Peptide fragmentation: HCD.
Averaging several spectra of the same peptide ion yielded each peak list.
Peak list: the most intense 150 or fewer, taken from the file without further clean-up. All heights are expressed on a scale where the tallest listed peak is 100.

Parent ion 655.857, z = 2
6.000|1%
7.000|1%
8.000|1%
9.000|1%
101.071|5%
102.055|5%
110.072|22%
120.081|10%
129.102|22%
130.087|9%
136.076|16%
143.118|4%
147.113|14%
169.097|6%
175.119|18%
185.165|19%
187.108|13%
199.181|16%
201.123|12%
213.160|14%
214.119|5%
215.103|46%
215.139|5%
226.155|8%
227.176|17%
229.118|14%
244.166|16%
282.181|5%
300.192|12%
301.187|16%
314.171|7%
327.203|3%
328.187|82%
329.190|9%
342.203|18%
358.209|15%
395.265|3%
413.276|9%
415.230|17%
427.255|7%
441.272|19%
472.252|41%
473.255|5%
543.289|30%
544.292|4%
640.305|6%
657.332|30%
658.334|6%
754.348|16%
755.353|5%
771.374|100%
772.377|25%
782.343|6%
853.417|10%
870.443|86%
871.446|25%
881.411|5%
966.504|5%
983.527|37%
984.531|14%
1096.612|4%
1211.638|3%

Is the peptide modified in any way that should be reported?
No, there is none to report.

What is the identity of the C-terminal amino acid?
Lysine, symbol K.

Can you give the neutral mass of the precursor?
Subtract 1.00728 from the m/z and multiply the result by 2: 1309.699 Da.

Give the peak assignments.
147.11 (y1+), 244.17 (y2+), 301.19 (y3+), 358.21 (y4+), 415.23 (y5+), 472.25 (y6+), 543.29 (y7+), 771.37 (y9+), 870.44 (y10+), 983.53 (y11+), 1096.61 (y12+), 1211.64 (y13+), 215.10 (b2+), 328.19 (b3+), 441.27 (b4+), 129.10 (y1-H2O+), 130.09 (y1-NH3+), 226.16 (y2-H2O+), 640.31 (y8-NH3+), 754.35 (y9-NH3+), 853.42 (y10-NH3+), 966.50 (y11-NH3+), 187.11 (a2+), 300.19 (a3+), 413.28 (a4+), 185.17 (LV-CO internal), 199.18 (IL-CO internal), 201.12 (DI-CO internal), 213.16 (LV internal), 214.12 (VN internal), 227.18 (IL internal), 229.12 (DI internal), 327.20 (LVN internal), 342.20 (DIL internal), 329.19 (b3+ isotope), 473.26 (y6+ isotope), 544.29 (y7+ isotope), 755.35 (y9-NH3+ isotope), 772.38 (y9+ isotope), 871.45 (y10+ isotope), 984.53 (y11+ isotope)

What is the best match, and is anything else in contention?
#1 VDILVNNAGGGGPK (0.99)

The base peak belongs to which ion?
The ion y9+ gives the peak at m/z 771.374; it corresponds to the last 9 residues (NNAGGGGPK), charge 1+.

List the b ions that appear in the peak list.
b2, b3 and b4.

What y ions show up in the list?
y1, y2, y3, y4, y5, y6, y7, y9, y10, y11, y12 and y13.